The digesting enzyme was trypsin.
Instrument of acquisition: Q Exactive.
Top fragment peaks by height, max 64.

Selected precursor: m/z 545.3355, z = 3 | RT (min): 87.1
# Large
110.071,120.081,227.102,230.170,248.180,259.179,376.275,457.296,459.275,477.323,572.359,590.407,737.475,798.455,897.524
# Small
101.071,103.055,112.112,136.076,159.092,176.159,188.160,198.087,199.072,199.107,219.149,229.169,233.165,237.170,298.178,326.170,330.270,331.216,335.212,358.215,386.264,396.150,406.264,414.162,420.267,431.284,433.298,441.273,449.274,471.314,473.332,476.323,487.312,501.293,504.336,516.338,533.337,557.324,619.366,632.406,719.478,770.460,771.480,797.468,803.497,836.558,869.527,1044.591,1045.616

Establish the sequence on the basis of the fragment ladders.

Taking the precursor at m/z 545.3355 with its charge of 3+, we get a neutral mass of 1632.985 Da.

y-ion series, C-terminus onward, starting at 19.018 (water plus a proton):
y1 376.275: +357.257 = K(+229.16)
y2 477.323: +101.048 = T
y3 590.407: +113.084 = L/I
y4 737.475: +147.068 = F
Going from the last y ion to the whole peptide (MH+): 896.52 = an unassigned stretch

b series, N-terminal residue first, counted from a proton (1.007):
b1 331.216: +330.209 = T with the terminal +229.16
b2 459.275: +128.059 = Q
b3 572.359: +113.084 = L/I
b5 798.455: +226.096 = maybe E + P; order not shown
b6 897.524: +99.069 = V
b7 1044.591: +147.067 = F
Whole peptide (MH+, less water) minus the last b ion: 571.39 = an unassigned stretch

Partial sequence: [+229.1629]-TQL(226.096 Da)VFLTK[+229.1629]. I and L are not distinguished.

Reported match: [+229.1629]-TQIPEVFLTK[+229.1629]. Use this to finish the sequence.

Gap 226.096 -> PE (226.095)
Whole peptide: calculated 1632.986 Da, measured 1632.985.

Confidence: very high, 99%
Annotation: 101.071 (imm(Q)), 120.081 (imm(F)), 199.107 (internal-PE-CO), 227.102 (internal-PE), 230.170 (whole tag), 326.170 (internal-PEV), 331.216 (b1+), 376.275 (y1+), 431.284 (a2+), 459.275 (b2+), 477.323 (y2+), 572.359 (b3+), 590.407 (y3+), 737.475 (y4+), 770.460 (a5+), 798.455 (b5+), 869.527 (a6+), 897.524 (b6+), 1044.591 (b7+), 1045.616 (y7-NH3+)